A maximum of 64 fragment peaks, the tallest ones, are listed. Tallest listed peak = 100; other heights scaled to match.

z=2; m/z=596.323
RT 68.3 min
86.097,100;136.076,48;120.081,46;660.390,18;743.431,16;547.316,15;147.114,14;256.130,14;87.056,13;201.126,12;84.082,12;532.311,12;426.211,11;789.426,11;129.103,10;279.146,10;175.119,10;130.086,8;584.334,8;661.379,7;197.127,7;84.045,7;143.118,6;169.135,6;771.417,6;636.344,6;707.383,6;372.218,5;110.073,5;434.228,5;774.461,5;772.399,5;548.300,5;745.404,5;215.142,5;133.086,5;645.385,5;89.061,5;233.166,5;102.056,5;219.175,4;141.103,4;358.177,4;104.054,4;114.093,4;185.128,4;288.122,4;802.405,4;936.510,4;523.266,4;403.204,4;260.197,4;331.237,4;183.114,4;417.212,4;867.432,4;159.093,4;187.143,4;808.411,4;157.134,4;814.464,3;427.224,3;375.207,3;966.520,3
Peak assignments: 84.045 = Imm-E-18, 84.082 = Imm-K-17, 86.097 = Imm-L/I, 87.056 = Imm-N, 102.056 = Imm-E, 114.093 = a1, 120.081 = Imm-F, 129.103 = y1-18, 130.086 = y1-17, 147.114 = y1, 157.134 = internal-AL-28, 185.128 = internal-AL, 187.143 = internal-LT-28, 197.127 = internal-LT-18, 215.142 = internal-LT, 256.130 = b2, 260.197 = y2, 288.122 = internal-TDA, 331.237 = y3, 375.207 = a3, 403.204 = b3, 547.316 = y5, 660.390 = y6, 771.417 = y7-18, 772.399 = y7-17, 789.426 = y7, 936.510 = y8
Possible identities:
  (+27.99)-LNFELTDALK - 90%
Modified residues: formylation on the N-terminus; Formula: C54H86N12O18; Explained intensity: 56%; Observed mass: 1190.631 Da

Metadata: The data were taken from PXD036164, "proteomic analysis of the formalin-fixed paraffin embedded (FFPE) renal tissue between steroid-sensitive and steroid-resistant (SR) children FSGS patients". The sample originates from Homo sapiens. Sample details: material: kidney biopsy, formalin-fixed paraffin-embedded; clinical group: focal segmental glomerulosclerosis (children). Proteolysis: trypsin. How were the spectra acquired? On Q Exactive HF, using HCD.